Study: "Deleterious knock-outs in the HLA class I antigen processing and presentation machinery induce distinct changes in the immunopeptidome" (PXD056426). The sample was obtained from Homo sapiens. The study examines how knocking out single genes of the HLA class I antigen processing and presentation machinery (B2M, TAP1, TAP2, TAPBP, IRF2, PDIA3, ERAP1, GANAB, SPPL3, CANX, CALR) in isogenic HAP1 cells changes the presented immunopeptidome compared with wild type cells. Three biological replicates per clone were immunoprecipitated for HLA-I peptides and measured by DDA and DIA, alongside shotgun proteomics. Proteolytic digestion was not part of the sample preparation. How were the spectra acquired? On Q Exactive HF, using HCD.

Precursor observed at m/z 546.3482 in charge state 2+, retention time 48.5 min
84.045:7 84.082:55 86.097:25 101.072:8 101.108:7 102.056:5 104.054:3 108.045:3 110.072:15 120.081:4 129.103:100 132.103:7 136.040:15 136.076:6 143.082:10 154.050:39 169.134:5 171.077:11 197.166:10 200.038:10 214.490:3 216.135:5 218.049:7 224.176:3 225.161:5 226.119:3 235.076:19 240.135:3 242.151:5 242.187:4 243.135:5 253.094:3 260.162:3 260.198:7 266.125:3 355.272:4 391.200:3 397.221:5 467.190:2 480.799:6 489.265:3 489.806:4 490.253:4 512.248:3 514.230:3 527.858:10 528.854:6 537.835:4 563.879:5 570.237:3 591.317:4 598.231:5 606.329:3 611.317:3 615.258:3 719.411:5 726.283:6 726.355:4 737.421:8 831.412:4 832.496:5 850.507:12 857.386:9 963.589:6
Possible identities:
1. KLISKFDKL, firm
Modifications: none | Chemical formula: C52H90N12O13 | Calculated monoisotopic mass: 1090.6750 Da | Precursor error: +6.2 ppm | Matched intensity: 30% | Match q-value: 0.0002 | Protein: AT-rich interactive domain-containing protein 1A (ARID1A, O14497) | Measured neutral mass: 1090.682 Da
Assignments:
K-NH3 immonium 84.082
L/I immonium 86.097
y7 850.507
y6 737.421
a1 101.108
y2 260.198
y1 132.103
y8 963.589
b8^2 480.799
b7 832.496
y6-H2O 719.411
b2-NH3 225.161
b2 242.187
F immonium 120.081
prec-NH3^2 537.835
b3 355.272
b2-H2O 224.176
int(KFD) 391.200
Likely co-fragmented peptide: SM(+15.99)MDVDHQI (2+), giving b2 235.076, y2 260.162, y3 397.221, y4 512.248, y5 611.317, y7 857.386